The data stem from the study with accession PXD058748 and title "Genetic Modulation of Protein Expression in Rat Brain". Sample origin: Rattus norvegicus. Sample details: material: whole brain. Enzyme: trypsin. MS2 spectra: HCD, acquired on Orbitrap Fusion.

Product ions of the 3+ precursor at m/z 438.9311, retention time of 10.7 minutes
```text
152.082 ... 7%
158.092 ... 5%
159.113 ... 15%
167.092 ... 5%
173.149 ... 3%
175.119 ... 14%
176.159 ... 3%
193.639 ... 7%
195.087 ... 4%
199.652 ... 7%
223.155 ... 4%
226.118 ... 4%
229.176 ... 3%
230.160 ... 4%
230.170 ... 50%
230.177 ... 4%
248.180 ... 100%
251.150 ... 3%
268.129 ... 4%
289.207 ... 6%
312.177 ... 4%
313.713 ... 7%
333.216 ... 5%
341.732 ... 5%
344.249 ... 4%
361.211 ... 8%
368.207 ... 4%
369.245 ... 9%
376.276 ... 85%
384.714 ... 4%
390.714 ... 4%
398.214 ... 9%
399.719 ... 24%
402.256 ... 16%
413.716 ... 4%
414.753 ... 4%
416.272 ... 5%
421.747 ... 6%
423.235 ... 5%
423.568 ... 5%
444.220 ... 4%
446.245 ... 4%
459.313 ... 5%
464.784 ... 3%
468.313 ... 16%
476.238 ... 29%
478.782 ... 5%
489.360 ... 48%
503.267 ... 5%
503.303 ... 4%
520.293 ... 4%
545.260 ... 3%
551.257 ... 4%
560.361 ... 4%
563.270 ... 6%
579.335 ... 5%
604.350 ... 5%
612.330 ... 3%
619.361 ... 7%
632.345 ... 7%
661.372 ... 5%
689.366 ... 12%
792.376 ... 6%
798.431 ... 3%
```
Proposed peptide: (tmt)-SVSEGHLK(tmt) - very strong, 99%
Mods: a TMT 6/10/11-plex tag on the N-terminus and a TMT 6/10/11-plex tag on K8
Precursor mass error: +0.4 ppm
Explained intensity: 36%
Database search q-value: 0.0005
Protein: Glial fibrillary acidic protein (Gfap, P47819)
Position in protein: 396-403
Organism: Rattus norvegicus
Ions assigned:
mz,ion
376.28,y1
230.17,cleaved tag
489.36,y2
689.37,b5
632.35,b4
313.71,y3 2+
289.21,a1
604.35,a4
416.27,b2
661.37,a5
413.72,b6 2+
503.30,b3